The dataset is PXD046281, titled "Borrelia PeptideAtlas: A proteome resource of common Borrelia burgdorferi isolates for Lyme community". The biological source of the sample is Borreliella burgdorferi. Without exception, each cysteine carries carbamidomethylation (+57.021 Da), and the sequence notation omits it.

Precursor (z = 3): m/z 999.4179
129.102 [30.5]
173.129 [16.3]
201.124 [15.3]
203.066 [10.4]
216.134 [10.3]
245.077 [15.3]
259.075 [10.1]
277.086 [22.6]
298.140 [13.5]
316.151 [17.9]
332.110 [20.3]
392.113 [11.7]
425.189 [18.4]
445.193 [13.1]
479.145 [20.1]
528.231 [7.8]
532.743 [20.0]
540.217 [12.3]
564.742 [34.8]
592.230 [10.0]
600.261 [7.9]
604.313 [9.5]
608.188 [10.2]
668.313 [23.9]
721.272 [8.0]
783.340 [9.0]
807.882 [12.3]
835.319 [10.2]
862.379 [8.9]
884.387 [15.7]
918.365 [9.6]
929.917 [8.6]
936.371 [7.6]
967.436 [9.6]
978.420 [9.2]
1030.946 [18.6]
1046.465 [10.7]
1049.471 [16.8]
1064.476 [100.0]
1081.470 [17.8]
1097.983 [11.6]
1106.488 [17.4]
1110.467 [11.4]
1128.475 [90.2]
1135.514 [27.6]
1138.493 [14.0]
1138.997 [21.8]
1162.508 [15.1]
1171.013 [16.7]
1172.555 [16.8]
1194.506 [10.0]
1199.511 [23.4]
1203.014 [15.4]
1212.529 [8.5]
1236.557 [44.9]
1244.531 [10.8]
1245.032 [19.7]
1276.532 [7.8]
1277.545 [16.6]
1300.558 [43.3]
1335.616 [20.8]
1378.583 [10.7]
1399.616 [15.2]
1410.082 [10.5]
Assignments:
- y3 +MM[+15.9949]K, 425.189
- y4 +D, 540.217
- y5 +K, 668.313
- y6 +D, 783.340
- y7 +T, 884.387
- y9 +PM[+15.9949], 1128.475
- y9++, 564.742
- y10 +A, 1199.511
- y10++, 600.261
- y11 +T, 1300.558
- y14++ +SKV, 807.882
- y16++ +ED, 929.917
- y18++ +SD, 1030.946
- y19++ +T, 1081.470
- y20++ +N, 1138.493
- y21++ +E, 1203.014
- y22++ +M[+15.9949], 1276.532
- b2 +IS, 201.124
- b3 +D, 316.151
- b4 +E, 445.193
- b5 +M[+15.9949], 592.230
- b6 +E, 721.272
- b7 +N, 835.319
- b8 +T, 936.371
- y1-H2O, 129.102
- y5-CH4SO, 604.313
- y8-CH4SO, 967.436
- y9-CH4SO, 1064.476
- y9-H2O, 1110.467
- y9-CH4SO++, 532.743
- y10-CH4SO, 1135.514
- y11-CH4SO, 1236.557
- y12-CH4SO, 1335.616
- y17-H2O++, 978.420
- y19-CH4SO++, 1049.471
- y20-CH4SO++, 1106.488
- y21-CH4SO++, 1171.013
- y21-NH3++, 1194.506
- y22-CH4SO++, 1244.531
- b3-H2O, 298.140
- b5-CH4SO, 528.231
- a2, 173.129
- internal SD, 203.066
- internal SK, 216.134
- internal DE, 245.077
- internal EM[+15.9949]-H2O, 259.075
- internal EM[+15.9949], 277.086
- internal SDE, 332.110
- internal DEM[+15.9949], 392.113
- internal SDEM[+15.9949], 479.145
- y20++ 13C, 1138.997
- y22-CH4SO++ 13C, 1245.032
Proposed sequence: ISDEM[+15.9949]ENTSDEDSKVTAPM[+15.9949]TDKDMM[+15.9949]K - 0.60; ISDEM[+15.9949]ENTSDEDSKVTAPM[+15.9949]TDKDM[+15.9949]MK - 0.40
Localization is not certain.
Neutral mass: 2995.232 Da